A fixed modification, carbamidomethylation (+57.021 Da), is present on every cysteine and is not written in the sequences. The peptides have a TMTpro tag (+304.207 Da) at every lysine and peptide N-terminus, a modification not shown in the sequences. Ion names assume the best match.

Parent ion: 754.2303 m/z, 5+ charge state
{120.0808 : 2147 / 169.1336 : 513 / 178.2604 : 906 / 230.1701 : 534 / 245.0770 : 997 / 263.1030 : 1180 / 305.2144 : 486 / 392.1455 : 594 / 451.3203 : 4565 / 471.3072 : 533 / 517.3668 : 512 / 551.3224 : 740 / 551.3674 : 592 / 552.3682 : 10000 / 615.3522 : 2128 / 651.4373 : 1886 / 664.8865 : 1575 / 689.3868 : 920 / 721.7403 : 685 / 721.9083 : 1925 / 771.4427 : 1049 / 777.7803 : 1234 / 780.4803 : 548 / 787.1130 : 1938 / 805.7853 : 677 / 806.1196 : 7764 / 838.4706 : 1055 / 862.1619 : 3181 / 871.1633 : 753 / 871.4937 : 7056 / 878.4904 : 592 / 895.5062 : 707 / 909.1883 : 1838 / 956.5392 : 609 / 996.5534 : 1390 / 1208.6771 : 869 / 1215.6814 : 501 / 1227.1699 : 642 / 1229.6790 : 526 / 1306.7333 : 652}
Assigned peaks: y1 +K (451.3203), y2 +T (552.3682), y3 +V (651.4373), y4 +E (780.4803), y5 +D (895.5062), b3++ +KGF (471.3072), b4++ +C (551.3224), b5++ +Q (615.3522), b6++ +V (664.8865), b7++ +N (721.9083), b8++ +V (771.4427), b10++ +VD (878.4904), b11++ +R (956.5392), b13+++ +PG (689.3868), b14+++ +P (721.7403), b16+++ +PV (787.1130), b17++ +G (1208.6771), b17+++ (806.1196), b18+++ +P (838.4706), b19++ +V (1306.7333), b19+++ (871.4937), b20+++ +I (909.1883), b22+++ +FD (996.5534), int DE (245.0770), int FD (263.1030), int FDE (392.1455), imm F (120.0808), cleaved tag (305.2144)
Call: KGFCQVNVVDRPGPPVGPVIFDEVTK (99%)
Modified residues: only the fixed ones
Chemical formula: C153[13C]21H279N37[15N]6O46S
Precursor mass error: +2.4 ppm
Bond coverage: 20 of 25
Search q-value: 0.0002
From protein: Titin (Ttn, A2ASS6)
Observed mass: 3766.115 Da
Order taken from the database: K1-F3, V9-D10, P12-G13, P15-V16

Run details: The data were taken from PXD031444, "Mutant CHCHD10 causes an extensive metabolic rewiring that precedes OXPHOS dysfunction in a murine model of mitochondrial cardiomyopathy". This sample is of Mus musculus origin. The sample: material: heart. The sample was digested using trypsin. Run on Orbitrap Fusion Lumos, fragmented with HCD.